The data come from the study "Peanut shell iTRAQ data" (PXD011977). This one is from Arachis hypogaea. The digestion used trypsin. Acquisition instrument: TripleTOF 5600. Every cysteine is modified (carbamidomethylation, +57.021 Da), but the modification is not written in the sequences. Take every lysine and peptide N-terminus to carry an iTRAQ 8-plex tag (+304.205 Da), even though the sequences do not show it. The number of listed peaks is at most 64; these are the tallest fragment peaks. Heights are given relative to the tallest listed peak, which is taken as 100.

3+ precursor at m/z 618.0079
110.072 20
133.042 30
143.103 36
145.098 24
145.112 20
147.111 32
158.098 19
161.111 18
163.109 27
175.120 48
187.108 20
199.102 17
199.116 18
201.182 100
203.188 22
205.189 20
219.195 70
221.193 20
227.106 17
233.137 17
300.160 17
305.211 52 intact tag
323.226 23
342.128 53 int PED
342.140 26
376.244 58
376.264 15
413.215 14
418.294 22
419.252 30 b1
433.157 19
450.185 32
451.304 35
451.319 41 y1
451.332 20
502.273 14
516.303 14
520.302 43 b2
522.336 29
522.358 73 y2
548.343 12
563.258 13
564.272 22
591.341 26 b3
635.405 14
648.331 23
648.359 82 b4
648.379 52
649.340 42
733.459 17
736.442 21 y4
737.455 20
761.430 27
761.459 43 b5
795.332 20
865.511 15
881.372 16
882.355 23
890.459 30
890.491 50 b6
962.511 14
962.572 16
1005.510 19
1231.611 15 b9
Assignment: NTAGIEPEDVAK, confident, 99%
PTMs: only the fixed ones | Precursor error: -9.7 ppm | Bonds covered: 10 of 11 | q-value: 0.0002 | Neutral mass: 1851.002 Da